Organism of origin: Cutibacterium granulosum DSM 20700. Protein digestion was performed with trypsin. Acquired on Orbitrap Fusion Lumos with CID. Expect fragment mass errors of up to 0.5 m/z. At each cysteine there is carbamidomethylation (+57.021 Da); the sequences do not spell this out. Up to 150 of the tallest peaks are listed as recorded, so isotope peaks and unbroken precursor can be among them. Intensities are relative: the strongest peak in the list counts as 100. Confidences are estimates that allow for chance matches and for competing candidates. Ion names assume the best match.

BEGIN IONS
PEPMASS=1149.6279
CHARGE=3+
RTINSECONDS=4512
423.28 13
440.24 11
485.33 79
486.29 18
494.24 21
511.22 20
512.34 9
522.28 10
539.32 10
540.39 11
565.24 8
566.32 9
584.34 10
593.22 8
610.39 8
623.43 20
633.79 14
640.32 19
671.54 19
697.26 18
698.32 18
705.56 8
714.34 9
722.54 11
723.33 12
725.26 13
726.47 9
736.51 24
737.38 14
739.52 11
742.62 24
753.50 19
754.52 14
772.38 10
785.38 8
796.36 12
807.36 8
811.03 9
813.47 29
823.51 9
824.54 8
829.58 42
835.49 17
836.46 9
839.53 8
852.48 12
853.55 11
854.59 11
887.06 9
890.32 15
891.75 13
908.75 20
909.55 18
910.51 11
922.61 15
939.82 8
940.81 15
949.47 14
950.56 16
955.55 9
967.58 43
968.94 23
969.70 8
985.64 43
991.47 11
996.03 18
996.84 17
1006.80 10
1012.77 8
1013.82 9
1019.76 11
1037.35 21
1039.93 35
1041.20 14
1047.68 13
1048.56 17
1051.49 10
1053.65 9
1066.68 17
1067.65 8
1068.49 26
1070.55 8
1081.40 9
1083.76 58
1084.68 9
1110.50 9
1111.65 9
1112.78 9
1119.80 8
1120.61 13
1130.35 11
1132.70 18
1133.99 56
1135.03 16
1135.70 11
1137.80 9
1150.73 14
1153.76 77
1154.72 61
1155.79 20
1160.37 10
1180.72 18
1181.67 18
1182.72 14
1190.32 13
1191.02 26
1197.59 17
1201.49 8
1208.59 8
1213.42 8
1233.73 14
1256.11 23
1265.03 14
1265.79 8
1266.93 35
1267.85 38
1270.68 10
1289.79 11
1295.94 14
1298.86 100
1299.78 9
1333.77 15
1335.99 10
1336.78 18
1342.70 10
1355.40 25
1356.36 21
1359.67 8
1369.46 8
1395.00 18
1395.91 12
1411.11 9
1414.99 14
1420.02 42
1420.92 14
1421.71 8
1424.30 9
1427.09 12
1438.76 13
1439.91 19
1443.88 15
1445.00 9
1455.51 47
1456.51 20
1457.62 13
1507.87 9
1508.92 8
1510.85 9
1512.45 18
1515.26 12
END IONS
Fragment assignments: 485.33 y(4)+, 584.34 y(5)+, 671.54 y(6)+, 742.62 y(7)+, 829.58 y(8)+, 1153.76 y(11)+, 1266.93 y(12)+, 1395.00 y(13)+, 1507.87 y(14)+, 890.32 y(17)++, 1039.93 y(20)++, 1133.99 y(22)++, 1190.32 y(23)++, 539.32 b(5)+, 610.39 b(6)+, 739.52 b(7)+, 852.48 b(8)+, 1068.49 b(10)+, 593.22 b(6)-NH3+, 486.29 y(4)+ isotope, 1154.72 y(11)+ isotope, 1395.91 y(13)+ isotope, 1508.92 y(14)+ isotope
Peptide: VPDNLAELSELTSSPDASIIKLPNISASVPQLK - 99%
Calculated mass: 3445.8556 Da
Intensity explained: 24%
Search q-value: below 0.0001
Protein match: Isocitrate dehydrogenase [NADP] (H641_08677, U1EUH2)
Residues: 60-92
Taxon: Cutibacterium granulosum